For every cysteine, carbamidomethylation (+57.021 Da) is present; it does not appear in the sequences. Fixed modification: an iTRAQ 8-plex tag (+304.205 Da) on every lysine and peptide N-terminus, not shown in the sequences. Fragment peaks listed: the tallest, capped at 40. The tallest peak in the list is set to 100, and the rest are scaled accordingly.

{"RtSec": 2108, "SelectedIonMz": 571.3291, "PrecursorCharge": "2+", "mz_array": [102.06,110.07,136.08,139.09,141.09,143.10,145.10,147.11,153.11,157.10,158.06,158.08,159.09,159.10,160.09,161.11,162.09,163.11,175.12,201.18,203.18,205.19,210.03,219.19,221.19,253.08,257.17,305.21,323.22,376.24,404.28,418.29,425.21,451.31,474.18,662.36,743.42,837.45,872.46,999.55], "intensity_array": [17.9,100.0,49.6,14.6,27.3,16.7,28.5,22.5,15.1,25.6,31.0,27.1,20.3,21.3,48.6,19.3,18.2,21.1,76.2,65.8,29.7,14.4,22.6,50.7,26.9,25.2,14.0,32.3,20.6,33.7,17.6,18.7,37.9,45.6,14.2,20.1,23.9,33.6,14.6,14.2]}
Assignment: ALLDSYR
Probability correct: 0.75
Other possibilities: other (0.25)
Measured neutral mass: 1140.644 Da
Ions assigned:
y1 175.12
y3 425.21
b1 376.24
imm. Y 136.08

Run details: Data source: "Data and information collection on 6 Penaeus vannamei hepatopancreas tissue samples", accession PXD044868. Sample source (organism): Penaeus vannamei. Sample conditions: material: hepatopancreas; treatment: white spot syndrome virus infection; time: 12 h post infection. The protease here was trypsin. Mass spectrometer: Q Exactive HF.